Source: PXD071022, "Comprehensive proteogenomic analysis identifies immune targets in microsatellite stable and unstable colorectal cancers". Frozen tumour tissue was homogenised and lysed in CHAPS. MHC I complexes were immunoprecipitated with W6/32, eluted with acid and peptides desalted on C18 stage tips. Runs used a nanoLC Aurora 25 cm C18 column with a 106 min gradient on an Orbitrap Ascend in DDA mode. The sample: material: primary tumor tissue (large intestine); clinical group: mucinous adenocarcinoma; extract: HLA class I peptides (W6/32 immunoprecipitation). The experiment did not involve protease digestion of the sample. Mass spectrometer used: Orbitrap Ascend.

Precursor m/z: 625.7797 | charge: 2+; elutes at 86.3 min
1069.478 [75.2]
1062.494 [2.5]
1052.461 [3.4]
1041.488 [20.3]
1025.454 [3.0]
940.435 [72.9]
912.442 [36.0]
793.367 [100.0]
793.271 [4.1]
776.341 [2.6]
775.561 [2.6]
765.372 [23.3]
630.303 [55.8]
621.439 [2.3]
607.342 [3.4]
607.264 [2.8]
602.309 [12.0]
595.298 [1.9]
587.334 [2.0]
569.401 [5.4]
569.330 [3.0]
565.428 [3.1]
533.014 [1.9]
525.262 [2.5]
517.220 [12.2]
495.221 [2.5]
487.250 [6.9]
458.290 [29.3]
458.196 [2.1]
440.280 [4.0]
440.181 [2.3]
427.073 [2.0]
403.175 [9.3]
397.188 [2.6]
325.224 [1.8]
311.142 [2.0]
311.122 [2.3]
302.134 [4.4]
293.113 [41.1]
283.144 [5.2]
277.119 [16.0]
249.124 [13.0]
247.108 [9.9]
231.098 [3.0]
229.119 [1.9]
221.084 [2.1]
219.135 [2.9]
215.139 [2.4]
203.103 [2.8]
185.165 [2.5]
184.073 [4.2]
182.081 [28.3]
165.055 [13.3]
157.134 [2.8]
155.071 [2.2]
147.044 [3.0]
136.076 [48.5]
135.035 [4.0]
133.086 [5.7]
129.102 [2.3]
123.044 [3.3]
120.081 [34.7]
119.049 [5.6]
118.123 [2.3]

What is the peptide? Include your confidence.
#1 RMDNIYFEY | secure

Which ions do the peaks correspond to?
120.081 = imm(F) | 136.076 = imm(Y) | 182.081 = y(1) | 249.124 = internal FE-28 | 277.119 = internal FE | 283.144 = internal YF-28 | 293.113 = y(2)-18 | 311.122 = y(2) | 311.142 = internal YF | 397.188 = b(6)^2 | 403.175 = b(3) | 440.181 = y(3)-18 | 458.196 = y(3) | 517.220 = b(4) | 602.309 = a(5) | 630.303 = b(5) | 765.372 = a(6) | 776.341 = b(6)-17 | 793.367 = b(6) | 912.442 = a(7) | 940.435 = b(7) | 1041.488 = a(8) | 1052.461 = b(8)-17 | 1069.478 = b(8)

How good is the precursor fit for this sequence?
Taking 625.7792 as the calculated m/z, the error equals +0.9 ppm.

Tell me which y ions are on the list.
y1, y2 and y3.

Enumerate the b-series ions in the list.
b3, b4, b5, b6, b7 and b8.

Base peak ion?
Peak at m/z 793.367, assigned b(6): the first 6 residues (RMDNIY), charge 1+.